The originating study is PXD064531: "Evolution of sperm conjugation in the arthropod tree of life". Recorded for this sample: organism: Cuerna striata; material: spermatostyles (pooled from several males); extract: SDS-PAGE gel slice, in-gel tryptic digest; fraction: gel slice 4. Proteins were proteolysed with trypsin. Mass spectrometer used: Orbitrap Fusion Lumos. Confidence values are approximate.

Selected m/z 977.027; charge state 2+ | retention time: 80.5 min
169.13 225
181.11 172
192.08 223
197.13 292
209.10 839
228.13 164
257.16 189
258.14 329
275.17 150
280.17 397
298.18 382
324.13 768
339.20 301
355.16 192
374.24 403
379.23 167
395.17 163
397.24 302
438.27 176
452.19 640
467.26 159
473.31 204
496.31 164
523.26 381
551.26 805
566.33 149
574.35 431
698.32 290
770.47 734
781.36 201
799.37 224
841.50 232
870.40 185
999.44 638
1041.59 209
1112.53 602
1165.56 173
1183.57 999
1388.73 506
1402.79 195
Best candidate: AHDAGVFTAELAPVTVVQK
Estimated probability: 99%
Modified residues: none; Elemental formula: C88H141N23O27; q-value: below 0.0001; From protein: Thiolase N-terminal domain-containing protein (g.26130, A0A1B6GZ17); Measured neutral mass: 1952.039 Da
Ions assigned: y(2) = 275.17 | y(3) = 374.24 | y(4) = 473.31 | y(5) = 574.35 | y(7) = 770.47 | y(8) = 841.50 | y(13) = 1402.79 | b(2) = 209.10 | b(3) = 324.13 | b(4) = 395.17 | b(5) = 452.19 | b(6) = 551.26 | b(7) = 698.32 | b(8) = 799.37 | b(9) = 870.40 | b(10) = 999.44 | b(11) = 1112.53 | b(12) = 1183.57 | y(2)-H2O = 257.16 | y(2)-NH3 = 258.14 | b(8)-H2O = 781.36 | b(12)-H2O = 1165.56 | a(2) = 181.11 | a(6) = 523.26 | int PV-CO = 169.13 | int PV = 197.13 | int VQ = 228.13 | int PVT-H2O = 280.17 | int PVT = 298.18 | int PVTV = 397.24 | int PVTVV = 496.31